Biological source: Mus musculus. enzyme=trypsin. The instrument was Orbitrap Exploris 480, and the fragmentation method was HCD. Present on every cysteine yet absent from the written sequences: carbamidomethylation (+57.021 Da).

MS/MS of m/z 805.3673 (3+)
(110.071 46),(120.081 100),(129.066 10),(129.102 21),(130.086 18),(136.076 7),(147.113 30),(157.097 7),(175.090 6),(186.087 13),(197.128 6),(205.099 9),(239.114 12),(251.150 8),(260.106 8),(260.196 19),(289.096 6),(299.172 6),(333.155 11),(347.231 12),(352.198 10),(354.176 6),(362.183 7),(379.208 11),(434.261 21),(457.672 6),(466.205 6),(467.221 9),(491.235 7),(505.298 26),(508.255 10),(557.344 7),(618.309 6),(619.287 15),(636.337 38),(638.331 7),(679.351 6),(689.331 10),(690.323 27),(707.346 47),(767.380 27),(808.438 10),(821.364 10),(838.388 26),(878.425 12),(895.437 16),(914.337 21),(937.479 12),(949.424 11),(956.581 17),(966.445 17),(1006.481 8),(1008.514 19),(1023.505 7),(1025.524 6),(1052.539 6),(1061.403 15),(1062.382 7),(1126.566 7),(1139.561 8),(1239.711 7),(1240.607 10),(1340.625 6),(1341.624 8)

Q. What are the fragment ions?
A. 147.113: y1+ +K; 260.196: y2+ +I; 808.438: y6+; 937.479: y7+ +E; 1008.514: y8+ +A; 1139.561: y9+ +M; 1240.607: y10+ +T; 205.099: b2+ +GF; 914.337: b8+; 457.672: b8++; 1061.403: b9+ +F; 129.102: y1-H2O+; 130.086: y1-NH3+; 110.071: immonium H; 120.081: immonium F

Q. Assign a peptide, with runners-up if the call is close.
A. {"GFHDNNNDFLTMAECQFIIK": "very high, 99%"}
Another precursor seems to contribute: QLHEQAMQFGQLLTHLDTTQQMMASSLK (4+, m/z 804.64): 347.231: y3+; 379.208: b3+; 434.261: y4+; 505.298: y5+; 636.337: y6+; 707.346: b6+; 767.380: y7+; 838.388: b7+; 895.437: y8+; 966.445: b8+; 1340.625: y12+